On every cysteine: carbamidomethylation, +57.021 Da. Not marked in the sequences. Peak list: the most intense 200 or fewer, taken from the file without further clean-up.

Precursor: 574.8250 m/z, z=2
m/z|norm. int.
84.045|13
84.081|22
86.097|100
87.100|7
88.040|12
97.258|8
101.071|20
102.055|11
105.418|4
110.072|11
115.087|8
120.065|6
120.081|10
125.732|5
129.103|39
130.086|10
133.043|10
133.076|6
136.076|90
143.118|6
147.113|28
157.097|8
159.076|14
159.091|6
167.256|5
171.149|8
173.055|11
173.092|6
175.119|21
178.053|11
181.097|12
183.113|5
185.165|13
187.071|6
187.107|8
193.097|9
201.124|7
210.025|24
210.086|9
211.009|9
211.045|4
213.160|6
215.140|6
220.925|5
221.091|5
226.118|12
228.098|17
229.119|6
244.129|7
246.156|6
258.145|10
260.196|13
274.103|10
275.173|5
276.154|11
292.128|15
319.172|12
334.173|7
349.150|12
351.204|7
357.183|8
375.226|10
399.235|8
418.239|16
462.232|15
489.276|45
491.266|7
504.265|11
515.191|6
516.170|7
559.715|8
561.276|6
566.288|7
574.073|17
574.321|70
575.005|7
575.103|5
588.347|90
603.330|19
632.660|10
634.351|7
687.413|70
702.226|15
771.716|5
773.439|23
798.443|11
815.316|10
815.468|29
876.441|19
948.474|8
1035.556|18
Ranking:
1. LGYQVVAVSGR (almost certain, 99%)
Share of listed intensity explained: 47%
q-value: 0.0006
Measured neutral mass: 1147.635 Da
Residues whose order the peaks leave open: G2-Y3, S9-G10
Fragment ions: {"175.119": "y1", "319.172": "y3", "418.239": "y4", "489.276": "y5", "588.347": "y6", "687.413": "y7", "815.468": "y8", "1035.556": "y10", "334.173": "b3", "462.232": "b4", "798.443": "y8-NH3", "399.235": "y8-H2O^2+", "143.118": "a2", "187.107": "internal VS", "193.097": "internal GY-CO", "221.091": "internal GY", "226.118": "internal VSG-H2O", "244.129": "internal VSG", "258.145": "internal AVS", "292.128": "internal YQ", "349.150": "internal GYQ", "84.045": "immonium Q-NH3", "86.097": "immonium L/I", "101.071": "immonium Q", "136.076": "immonium Y", "87.100": "immonium L/I 13C"}

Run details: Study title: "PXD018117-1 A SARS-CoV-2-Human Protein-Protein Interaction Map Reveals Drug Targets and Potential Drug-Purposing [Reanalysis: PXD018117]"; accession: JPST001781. Proteolysis: trypsin. Instrument: Q Exactive Plus.